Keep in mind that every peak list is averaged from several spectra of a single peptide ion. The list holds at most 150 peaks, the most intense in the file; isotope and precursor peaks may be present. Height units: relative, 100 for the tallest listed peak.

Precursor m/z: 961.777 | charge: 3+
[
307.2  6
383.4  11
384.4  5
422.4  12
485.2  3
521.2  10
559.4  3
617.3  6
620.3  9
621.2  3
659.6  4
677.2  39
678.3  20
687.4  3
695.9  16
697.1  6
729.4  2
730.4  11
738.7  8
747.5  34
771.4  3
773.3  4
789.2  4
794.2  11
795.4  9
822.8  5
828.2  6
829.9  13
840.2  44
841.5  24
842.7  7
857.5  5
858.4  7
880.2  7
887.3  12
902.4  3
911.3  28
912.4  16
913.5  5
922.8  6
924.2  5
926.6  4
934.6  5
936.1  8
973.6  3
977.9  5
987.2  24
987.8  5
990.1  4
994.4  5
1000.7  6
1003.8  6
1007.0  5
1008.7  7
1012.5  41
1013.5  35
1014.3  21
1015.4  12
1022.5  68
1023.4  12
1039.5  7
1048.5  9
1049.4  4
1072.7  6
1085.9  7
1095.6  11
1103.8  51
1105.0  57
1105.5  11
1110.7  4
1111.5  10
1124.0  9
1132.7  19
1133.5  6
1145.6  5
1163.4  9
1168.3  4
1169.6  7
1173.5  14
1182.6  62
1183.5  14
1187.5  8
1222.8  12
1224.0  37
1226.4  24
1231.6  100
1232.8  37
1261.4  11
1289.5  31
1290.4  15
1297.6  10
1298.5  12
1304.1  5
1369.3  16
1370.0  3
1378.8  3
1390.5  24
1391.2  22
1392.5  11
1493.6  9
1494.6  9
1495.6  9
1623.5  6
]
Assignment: FDETGHSQIM[+15.9949]VEPVADVTAYGVVDC[+57.0215]K
Match confidence: confident, 99%
Chemical formula: C124H191N31O44S2
Theoretical neutral mass: 2882.3103 Da
Share of listed intensity explained: 48%
Bonds covered: 15 of 25
Protein match: UTP--glucose-1-phosphate uridylyltransferase (galU, P0AEP3)
Position in protein: 159-184
Taxon: Escherichia coli
Order not fixed by the main ion series: F1-Q8, I9-V11, P13-V14
Fragment ions: 521.2 y4, 620.3 y5, 621.2 y5 isotope, 677.2 y6, 678.3 y6 isotope, 695.9 b12++, 747.5 y14++, 794.2 b14++, 840.2 y7, 887.3 b16++, 902.4 b8, 911.3 y8, 912.4 y8 isotope, 994.4 y9-H2O, 1012.5 y9, 1022.5 b19++, 1103.8 b20++, 1111.5 y10, 1124.0 b21-NH3++ or b21-H2O++, 1132.7 b21++, 1173.5 b22-NH3++ or b22-H2O++, 1226.4 y11, 1231.6 b23++, 1261.4 b11, 1289.5 b24++, 1297.6 y12, 1369.3 b25++, 1390.5 b12, 1493.6 y14, 1494.6 y14 isotope

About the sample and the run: The analysed material came from Escherichia coli. Fragmentation type: CID. MS2 resolution: low (0.5 m/z tolerance).